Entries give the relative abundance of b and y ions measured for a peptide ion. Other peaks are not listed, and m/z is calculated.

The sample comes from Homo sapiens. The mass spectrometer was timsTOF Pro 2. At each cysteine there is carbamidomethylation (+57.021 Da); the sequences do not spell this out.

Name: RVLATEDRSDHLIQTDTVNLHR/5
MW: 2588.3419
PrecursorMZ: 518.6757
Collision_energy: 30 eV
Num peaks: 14
256.177 366 b2+
425.262 193 y3+
440.298 93 b4+
514.778 333 b9++
539.305 619 y4+
572.291 433 b10++
638.373 73 y5+
640.821 999 b11++
670.388 313 b6+
697.363 406 b12++
739.421 140 y6+
753.905 433 b13++
785.415 73 b7+
1083.554 166 y9+

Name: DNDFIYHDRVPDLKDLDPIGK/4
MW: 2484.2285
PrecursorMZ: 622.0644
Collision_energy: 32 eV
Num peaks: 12
207.639 910 y4++
317.218 716 y3+
345.104 224 b3+
414.271 999 y4+
492.173 149 b4+
499.798 686 y9++
529.298 522 y5+
588.757 701 b9++
744.331 447 b12++
757.409 343 y7+
768.320 328 b6+
790.936 328 y14++

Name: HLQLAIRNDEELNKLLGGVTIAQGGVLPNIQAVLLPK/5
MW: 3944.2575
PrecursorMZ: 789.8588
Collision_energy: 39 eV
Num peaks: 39
244.166 999 y2+
251.150 487 b2+
357.250 160 y3+
379.209 90 b3+
384.753 256 y7++
470.334 493 y4+
492.293 275 b4+
498.316 359 y9++
546.842 551 y10++
563.330 237 b5+
569.402 340 y5+
595.817 788 b10++
603.384 269 y11++
640.439 141 y6+
660.339 429 b11++
676.414 327 b6+
716.881 141 b12++
768.498 269 y7+
773.902 186 b13++
832.515 64 b7+
837.950 64 b14++
881.582 135 y8+
894.492 327 b15++
916.554 141 y18++
951.034 154 b16++
979.545 416 b17++
995.625 243 y9+
1023.109 205 y21++
1057.589 70 b19++
1092.678 493 y10+
1108.113 192 b20++
1164.655 230 b21++
1190.628 237 b10+
1200.174 435 b22++
1205.762 64 y11+
1292.714 192 b24++
1319.670 77 b11+
1321.225 500 b25++
1427.301 532 b27++

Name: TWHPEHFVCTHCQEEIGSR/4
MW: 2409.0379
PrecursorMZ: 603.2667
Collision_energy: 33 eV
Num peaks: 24
262.151 222 y2+
288.134 848 b2+
319.172 999 y3+
394.677 494 b6++
425.193 919 b3+
432.257 494 y4+
468.212 575 b7++
517.746 706 b8++
558.249 131 y9++
561.299 262 y5+
608.772 807 y10++
648.285 474 b10++
651.289 252 b5+
688.788 575 y11++
690.342 494 y6+
738.322 575 y12++
811.856 373 y13++
818.400 626 y7+
944.907 272 y15++
978.431 575 y8+
993.433 383 y16++
1115.490 414 y9+
1216.537 252 y10+
1376.568 111 y11+

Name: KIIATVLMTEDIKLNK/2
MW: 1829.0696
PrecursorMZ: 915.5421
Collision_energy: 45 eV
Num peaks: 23
261.156 350 y2+
355.270 798 b3+
374.240 999 y3+
426.307 622 b4+
502.335 771 y4+
527.355 464 b5+
615.419 377 y5+
626.424 771 b6+
730.446 324 y6+
739.508 202 b7+
859.488 254 y7+
870.548 377 b8+
960.536 237 y8+
971.596 88 b9+
1091.577 315 y9+
1204.661 342 y10+
1215.665 438 b11+
1303.729 88 y11+
1328.749 421 b12+
1404.777 88 y12+
1456.844 202 b13+
1475.814 473 y13+
1588.898 237 y14+

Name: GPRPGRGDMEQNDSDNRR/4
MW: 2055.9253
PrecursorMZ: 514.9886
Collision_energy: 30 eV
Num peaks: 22
223.135 521 y3++
311.183 838 b3+
324.165 548 y5++
331.220 381 y2+
397.207 999 b8++
438.700 140 y7++
445.263 220 y3+
462.727 140 b9++
465.257 263 b5+
502.729 467 y8++
527.248 854 b10++
560.290 54 y4+
567.250 269 y9++
591.278 338 b11++
632.770 677 y10++
647.322 381 y5+
648.299 483 b12++
705.813 263 b13++
762.349 113 y6+
796.845 269 y13++
806.842 129 b15++
1053.489 129 b10+

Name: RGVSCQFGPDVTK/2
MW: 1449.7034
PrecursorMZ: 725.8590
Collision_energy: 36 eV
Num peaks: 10
313.198 599 b3+
347.229 777 y3+
400.230 244 b4+
560.261 488 b5+
688.320 533 b6+
835.388 843 b7+
892.409 244 b8+
1104.489 666 b10+
1203.557 999 b11+
1304.605 266 b12+

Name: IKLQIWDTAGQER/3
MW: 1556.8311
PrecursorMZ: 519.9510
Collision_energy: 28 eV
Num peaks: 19
242.168 22 b4++
242.186 40 b2+
304.162 121 y2+
355.270 81 b3+
391.750 124 b6++
432.220 132 y3+
483.329 137 b4+
489.242 999 y4+
499.787 79 b8++
560.279 709 y5+
596.413 101 b5+
661.326 498 y6+
722.881 97 y12++
776.353 260 y7+
782.492 43 b6+
897.519 43 b7+
962.433 74 y8+
998.567 139 b8+
1075.517 41 y9+

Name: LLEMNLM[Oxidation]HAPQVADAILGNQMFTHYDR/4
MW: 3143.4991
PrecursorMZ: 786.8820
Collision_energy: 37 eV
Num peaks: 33
227.175 123 b2+
290.146 592 y2+
295.638 542 y4++
356.218 679 b3+
419.696 542 y6++
453.209 592 y3+
485.216 271 y7++
535.262 999 b9++
549.245 481 y8++
583.788 296 b10++
590.268 284 y4+
606.267 703 y9++
634.777 579 y10++
691.316 518 y5+
691.320 345 y11++
697.352 863 b12++
747.862 333 y12++
825.903 679 b15++
838.384 493 y6+
840.894 555 y14++
876.412 518 y15++
969.425 542 y7+
989.976 666 y17++
1038.502 604 y18++
1069.517 370 b9+
1074.021 271 y19++
1097.483 518 y8+
1211.526 271 y9+
1268.548 308 y10+
1294.628 136 b11+
1381.632 715 y11+
1393.697 715 b12+
1494.716 136 y12+